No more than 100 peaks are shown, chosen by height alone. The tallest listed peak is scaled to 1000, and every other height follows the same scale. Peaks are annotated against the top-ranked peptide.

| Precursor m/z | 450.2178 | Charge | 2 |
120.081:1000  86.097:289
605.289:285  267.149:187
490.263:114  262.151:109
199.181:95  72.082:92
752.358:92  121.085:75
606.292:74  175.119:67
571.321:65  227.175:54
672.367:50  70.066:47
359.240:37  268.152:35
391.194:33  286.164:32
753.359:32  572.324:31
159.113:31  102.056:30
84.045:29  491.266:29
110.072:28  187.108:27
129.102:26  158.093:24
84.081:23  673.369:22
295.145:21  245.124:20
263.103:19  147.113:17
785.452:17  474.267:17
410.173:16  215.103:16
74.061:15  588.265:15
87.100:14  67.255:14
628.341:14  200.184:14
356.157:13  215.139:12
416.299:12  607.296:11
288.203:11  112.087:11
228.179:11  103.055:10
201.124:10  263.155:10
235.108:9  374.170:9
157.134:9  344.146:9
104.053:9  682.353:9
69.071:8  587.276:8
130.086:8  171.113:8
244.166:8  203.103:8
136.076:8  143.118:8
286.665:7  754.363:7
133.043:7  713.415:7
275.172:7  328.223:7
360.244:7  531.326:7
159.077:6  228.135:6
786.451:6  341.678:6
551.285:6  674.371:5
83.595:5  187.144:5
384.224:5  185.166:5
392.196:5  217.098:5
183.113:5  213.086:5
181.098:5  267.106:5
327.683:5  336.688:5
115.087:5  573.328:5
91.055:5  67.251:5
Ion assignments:
120.081	Imm-F
605.289	y5+
267.149	a2+
490.263	y4+
262.151	y2+
72.082	Imm-V
752.358	y6+
121.085	Imm-F 13C
606.292	y5+ 13C
175.119	y1+
268.152	a2+ 13C
391.194	y3+
753.359	y6+ 13C
102.056	Imm-E
84.045	Imm-E-H2O
491.266	y4+ 13C
187.108	internal DV-CO
158.093	y1-NH3+
295.145	b2+
245.124	y2-NH3+
263.103	internal FD
410.173	b3+
215.103	internal DV
588.265	y5-NH3+
607.296	y5+ 13C2
112.087	Imm-R-NH3
263.155	y2+ 13C
235.108	internal FD-CO
374.170	y3-NH3+
344.146	internal DVE
587.276	y5-H2O+
754.363	y6+ 13C2
392.196	y3+ 13C
Leading candidate: FFDVESR [0.99]
Formula: C41H58N10O13
Precursor mass error: +2.8 ppm
Share of listed intensity explained: 66%
Bond coverage: 6 of 6
Order taken from the database: none
Further peaks fit a co-eluting peptide: ILTPDALR, charge 2, m/z 449.77; its peaks: b2+ 227.175, y2+ 288.203, b3+ 328.223, y3+ 359.240, y4+ 474.267, y5+ 571.321, y6+ 672.367, y7+ 785.452

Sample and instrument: The peptides come from proteins digested with trypsin. Dissociation method: HCD.